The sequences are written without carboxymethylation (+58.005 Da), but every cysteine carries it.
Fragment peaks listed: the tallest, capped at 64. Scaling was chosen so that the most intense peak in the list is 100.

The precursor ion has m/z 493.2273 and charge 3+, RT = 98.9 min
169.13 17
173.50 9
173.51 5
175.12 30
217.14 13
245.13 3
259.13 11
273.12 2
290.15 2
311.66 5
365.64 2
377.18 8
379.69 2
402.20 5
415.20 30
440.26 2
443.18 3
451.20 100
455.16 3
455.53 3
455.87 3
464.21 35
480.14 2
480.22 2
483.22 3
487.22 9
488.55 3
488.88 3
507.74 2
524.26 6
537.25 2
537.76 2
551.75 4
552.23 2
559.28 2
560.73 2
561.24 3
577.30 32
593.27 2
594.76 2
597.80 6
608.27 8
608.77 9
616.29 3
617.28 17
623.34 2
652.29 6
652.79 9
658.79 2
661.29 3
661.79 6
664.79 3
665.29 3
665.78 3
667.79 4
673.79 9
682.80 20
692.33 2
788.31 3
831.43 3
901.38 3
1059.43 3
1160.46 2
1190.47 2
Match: LMLNLYDLSSDR, carrying a calcium ion in place of two protons (+37.947 Da) at an undetermined site - fairly high
Organism: Sus scrofa
Precursor neutral mass: 1476.660 Da
Peak annotations:
169.13 17 unassigned
173.50 9 unassigned
173.51 5 unassigned
175.12 30 y1
217.14 13 a2
245.13 3 b2
259.13 11 unassigned
273.12 2 y2-NH3
290.15 2 y2
311.66 5 unassigned
365.64 2 y6++
377.18 8 y3
379.69 2 unassigned
402.20 5 unassigned
415.20 30 unassigned
440.26 2 unassigned
443.18 3 unassigned
451.20 100 unassigned
455.16 3 unassigned
455.53 3 y11+++
455.87 3 y11+++ isotope
464.21 35 y4
480.14 2 unassigned
480.22 2 unassigned
483.22 3 unassigned
487.22 9 precursor-H2O+++
488.55 3 unassigned
488.88 3 unassigned
507.74 2 unassigned
524.26 6 unassigned
537.25 2 unassigned
537.76 2 unassigned
551.75 4 unassigned
552.23 2 y9-NH3++
559.28 2 y5-H2O
560.73 2 y9++
561.24 3 unassigned
577.30 32 y5
593.27 2 unassigned
594.76 2 unassigned
597.80 6 unassigned
608.27 8 y10-H2O++
608.77 9 y10-H2O++ isotope
616.29 3 unassigned
617.28 17 y10++
623.34 2 unassigned
652.29 6 unassigned
652.79 9 unassigned
658.79 2 unassigned
661.29 3 unassigned
661.79 6 unassigned
664.79 3 unassigned
665.29 3 unassigned
665.78 3 unassigned
667.79 4 unassigned
673.79 9 y11-H2O++
682.80 20 y11++
692.33 2 unassigned
788.31 3 unassigned
831.43 3 unassigned
901.38 3 b7
1059.43 3 unassigned
1160.46 2 unassigned
1190.47 2 unassigned

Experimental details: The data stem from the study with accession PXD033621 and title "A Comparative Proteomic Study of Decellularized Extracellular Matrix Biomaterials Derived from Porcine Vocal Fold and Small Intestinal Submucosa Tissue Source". Derived from Sus scrofa. Vocal fold dECM made by NaCl lysis, nuclease and isopropanol washes, then cryomilling. Lysates run as a single stacking gel band, reduced with DTT, alkylated with iodoacetic acid, trypsin digested. Nano-LC C18 3 h gradient, Orbitrap Fusion, HCD top speed. Experimental condition: material: vocal fold; treatment: decellularized. Protease for the digest: trypsin. Instrument | Orbitrap Fusion.